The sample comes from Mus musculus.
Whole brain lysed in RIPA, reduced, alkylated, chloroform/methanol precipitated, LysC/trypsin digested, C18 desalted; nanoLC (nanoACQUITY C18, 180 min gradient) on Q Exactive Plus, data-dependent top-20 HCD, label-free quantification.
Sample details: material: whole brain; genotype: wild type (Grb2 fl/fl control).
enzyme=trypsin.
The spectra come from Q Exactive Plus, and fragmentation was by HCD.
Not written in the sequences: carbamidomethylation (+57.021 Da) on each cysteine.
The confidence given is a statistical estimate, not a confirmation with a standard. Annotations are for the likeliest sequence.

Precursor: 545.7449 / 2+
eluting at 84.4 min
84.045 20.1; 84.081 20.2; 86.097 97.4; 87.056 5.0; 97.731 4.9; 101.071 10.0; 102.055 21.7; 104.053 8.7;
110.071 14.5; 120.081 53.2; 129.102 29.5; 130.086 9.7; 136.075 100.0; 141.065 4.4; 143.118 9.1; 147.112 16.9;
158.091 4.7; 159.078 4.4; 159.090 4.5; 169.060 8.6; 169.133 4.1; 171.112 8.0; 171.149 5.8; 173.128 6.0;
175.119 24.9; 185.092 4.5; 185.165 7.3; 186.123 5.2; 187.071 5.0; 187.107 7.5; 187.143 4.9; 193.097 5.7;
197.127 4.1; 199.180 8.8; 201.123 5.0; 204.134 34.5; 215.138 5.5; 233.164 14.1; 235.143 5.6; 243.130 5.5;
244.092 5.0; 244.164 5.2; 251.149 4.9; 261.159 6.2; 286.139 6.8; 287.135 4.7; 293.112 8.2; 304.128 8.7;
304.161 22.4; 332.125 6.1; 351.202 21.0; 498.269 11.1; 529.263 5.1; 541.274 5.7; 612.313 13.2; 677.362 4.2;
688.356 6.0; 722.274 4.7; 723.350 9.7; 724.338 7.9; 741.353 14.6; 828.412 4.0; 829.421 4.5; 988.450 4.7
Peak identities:
y1+ +K	147.112
y2+ +G	204.134
y3+ +F	351.202
y4+ +F	498.269
y5+ +N	612.313
y6+ +E	741.353
b2+ +EG	187.071
y1-H2O+	129.102
y1-NH3+	130.086
y2-H2O+	186.123
y2-NH3+	187.107
y6-H2O+	723.350
b2-H2O+	169.060
b3-H2O+	332.125
b6-H2O+	722.274
a1+	102.055
a2+	159.078
int EN	244.092
int YE	293.112
imm. E-H2O	84.045
imm. K-NH3	84.081
imm. N	87.056
imm. F	120.081
imm. Y	136.075
Interpretation: EGYENFFGK
Confidence in the match: confident, 99%
Mods: none
Precursor mass error: -1.4 ppm
Share of listed intensity explained: 53%
Bonds covered: 7 of 8
Stretches of unproven order: E1-G2